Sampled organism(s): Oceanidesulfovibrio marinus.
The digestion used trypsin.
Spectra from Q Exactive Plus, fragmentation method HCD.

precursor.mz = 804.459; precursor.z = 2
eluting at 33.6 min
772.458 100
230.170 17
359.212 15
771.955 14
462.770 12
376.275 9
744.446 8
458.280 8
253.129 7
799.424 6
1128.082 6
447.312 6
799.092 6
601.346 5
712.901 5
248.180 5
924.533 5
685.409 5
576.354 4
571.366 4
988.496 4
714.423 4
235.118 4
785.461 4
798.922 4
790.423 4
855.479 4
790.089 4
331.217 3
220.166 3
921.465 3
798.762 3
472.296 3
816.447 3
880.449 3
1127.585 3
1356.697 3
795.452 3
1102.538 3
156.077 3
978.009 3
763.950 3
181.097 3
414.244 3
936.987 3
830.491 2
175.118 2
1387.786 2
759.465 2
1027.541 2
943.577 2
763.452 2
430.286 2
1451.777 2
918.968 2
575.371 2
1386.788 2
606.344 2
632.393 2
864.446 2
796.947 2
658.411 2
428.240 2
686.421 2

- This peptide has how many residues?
  Length: 10 residues.

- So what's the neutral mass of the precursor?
  1606.903 Da, calculated as (m/z − 1.00728) × 2.

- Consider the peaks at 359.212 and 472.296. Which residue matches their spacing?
  Subtraction gives 113.084, which matches the residue mass of leucine or isoleucine (L/I) (113.084).

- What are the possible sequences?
  #1 (tmt)-ELELATM(ox)QAK(tmt) 0.99

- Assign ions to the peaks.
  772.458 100 parent-CH4SO²⁺
230.170 17 tag ion
359.212 15 b1
771.955 14 unassigned
462.770 12 unassigned
376.275 9 y1
744.446 8 unassigned
458.280 8 unassigned
253.129 7 unassigned
799.424 6 unassigned
1128.082 6 unassigned
447.312 6 y2
799.092 6 unassigned
601.346 5 unassigned
712.901 5 unassigned
248.180 5 unassigned
924.533 5 unassigned
685.409 5 unassigned
576.354 4 unassigned
571.366 4 unassigned
988.496 4 unassigned
714.423 4 b4
235.118 4 unassigned
785.461 4 b5
798.922 4 unassigned
790.423 4 unassigned
855.479 4 unassigned
790.089 4 unassigned
331.217 3 a1
220.166 3 unassigned
921.465 3 unassigned
798.762 3 unassigned
472.296 3 b2
816.447 3 unassigned
880.449 3 unassigned
1127.585 3 unassigned
1356.697 3 unassigned
795.452 3 parent-H2O²⁺
1102.538 3 unassigned
156.077 3 unassigned
978.009 3 unassigned
763.950 3 unassigned
181.097 3 unassigned
414.244 3 unassigned
936.987 3 unassigned
830.491 2 y6-CH4SO
175.118 2 unassigned
1387.786 2 unassigned
759.465 2 unassigned
1027.541 2 unassigned
943.577 2 y7-CH4SO
763.452 2 unassigned
430.286 2 y2-NH3
1451.777 2 unassigned
918.968 2 unassigned
575.371 2 y3
1386.788 2 unassigned
606.344 2 unassigned
632.393 2 unassigned
864.446 2 unassigned
796.947 2 unassigned
658.411 2 y4-CH4SO
428.240 2 unassigned
686.421 2 unassigned

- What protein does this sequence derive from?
  Lon protease (lon, A0A6P1ZFG2), residues 234 to 243.

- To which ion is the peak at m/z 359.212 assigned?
  The annotation at m/z 359.212 is b1, which stands for the first residue (E), charge 1+.

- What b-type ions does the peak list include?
  b1, b2, b4 and b5.